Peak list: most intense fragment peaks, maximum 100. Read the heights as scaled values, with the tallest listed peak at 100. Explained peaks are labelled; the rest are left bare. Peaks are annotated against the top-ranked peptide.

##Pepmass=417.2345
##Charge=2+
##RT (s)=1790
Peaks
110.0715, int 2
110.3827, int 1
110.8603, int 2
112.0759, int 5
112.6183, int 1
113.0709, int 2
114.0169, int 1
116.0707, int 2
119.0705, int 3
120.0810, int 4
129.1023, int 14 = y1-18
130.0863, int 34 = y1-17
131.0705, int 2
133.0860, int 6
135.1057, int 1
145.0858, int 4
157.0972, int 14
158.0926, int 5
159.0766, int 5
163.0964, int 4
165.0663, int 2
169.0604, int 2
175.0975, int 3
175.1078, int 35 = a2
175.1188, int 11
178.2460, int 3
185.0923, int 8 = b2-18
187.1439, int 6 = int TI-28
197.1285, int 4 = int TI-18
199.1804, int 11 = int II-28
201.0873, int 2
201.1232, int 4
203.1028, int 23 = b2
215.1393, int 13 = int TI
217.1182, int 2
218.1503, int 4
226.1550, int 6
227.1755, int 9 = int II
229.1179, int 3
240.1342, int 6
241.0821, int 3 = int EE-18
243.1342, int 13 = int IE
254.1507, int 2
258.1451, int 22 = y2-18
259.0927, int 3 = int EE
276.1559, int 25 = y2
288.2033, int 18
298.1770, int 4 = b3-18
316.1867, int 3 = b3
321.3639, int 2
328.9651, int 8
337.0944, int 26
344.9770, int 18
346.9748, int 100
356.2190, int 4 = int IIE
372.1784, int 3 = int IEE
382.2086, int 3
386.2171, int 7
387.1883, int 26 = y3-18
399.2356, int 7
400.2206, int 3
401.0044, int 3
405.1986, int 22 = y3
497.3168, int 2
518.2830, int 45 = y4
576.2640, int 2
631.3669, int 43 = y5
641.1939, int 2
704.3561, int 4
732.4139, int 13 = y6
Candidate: TTIIEEK
Reliability: 99%
Next best: none in contention
Modifications: none
Monoisotopic mass: 832.4542 Da
Backbone bonds with an ion: 5 of 6
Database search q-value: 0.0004
Residues the ladder does not order: E6-K7

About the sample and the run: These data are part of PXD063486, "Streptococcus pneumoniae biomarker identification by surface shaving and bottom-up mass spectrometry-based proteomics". The sample is from Streptococcus pneumoniae. Conditions of this sample: strain: CCUG 17113; material: intact cells (surface-shaved peptides); medium: Columbia agar with 5% horse blood; time: 18 h (stationary phase); extract: trypsin surface shaving; method: Orbitrap Fusion Lumos, DDA. Proteolysis was carried out with trypsin.